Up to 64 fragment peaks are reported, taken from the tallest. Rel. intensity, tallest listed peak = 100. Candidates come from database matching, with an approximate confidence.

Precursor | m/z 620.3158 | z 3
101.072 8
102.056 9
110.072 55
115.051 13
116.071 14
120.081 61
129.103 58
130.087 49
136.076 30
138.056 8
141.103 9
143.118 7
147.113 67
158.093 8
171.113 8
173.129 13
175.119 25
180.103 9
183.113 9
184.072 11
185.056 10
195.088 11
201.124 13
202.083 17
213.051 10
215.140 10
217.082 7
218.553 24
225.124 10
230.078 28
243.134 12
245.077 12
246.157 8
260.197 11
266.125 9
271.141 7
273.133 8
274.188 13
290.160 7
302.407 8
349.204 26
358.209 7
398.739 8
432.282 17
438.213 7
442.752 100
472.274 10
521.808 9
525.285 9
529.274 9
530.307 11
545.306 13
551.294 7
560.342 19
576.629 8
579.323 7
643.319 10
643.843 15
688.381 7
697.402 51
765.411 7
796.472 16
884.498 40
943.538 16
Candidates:
  NDTK(+114.04)EDVFVHQTAIK (99%)
Mods: a diglycine remnant of ubiquitin on K4 | Chemical formula: C80H127N23O28 | Theoretical neutral mass: 1857.9221 Da | Cleavages seen: 11 of 14 | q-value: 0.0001 | Measured neutral mass: 1857.926 Da | Order taken from the database: N1-D2, T3-K4, T12-A13
Ions assigned: 101.072: Q immonium; 102.056: E immonium; 110.072: H immonium; 120.081: F immonium; 129.103: y1-H2O; 130.087: y1-NH3; 147.113: y1; 202.083: a2; 213.051: b2-NH3; 217.082: internal-DT; 230.078: b2; 245.077: internal-ED; 260.197: y2; 266.125: internal-HQ; 349.204: y6++; 398.739: y7++; 432.282: y4; 438.213: internal-HQTA; 472.274: y8++; 521.808: y9++; 560.342: y5; 579.323: y10++; 643.843: y11++; 697.402: y6; 796.472: y7; 943.538: y8

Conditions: The sample comes from Homo sapiens. The digest was prepared with trypsin. Which instrument and fragmentation? Q Exactive and HCD.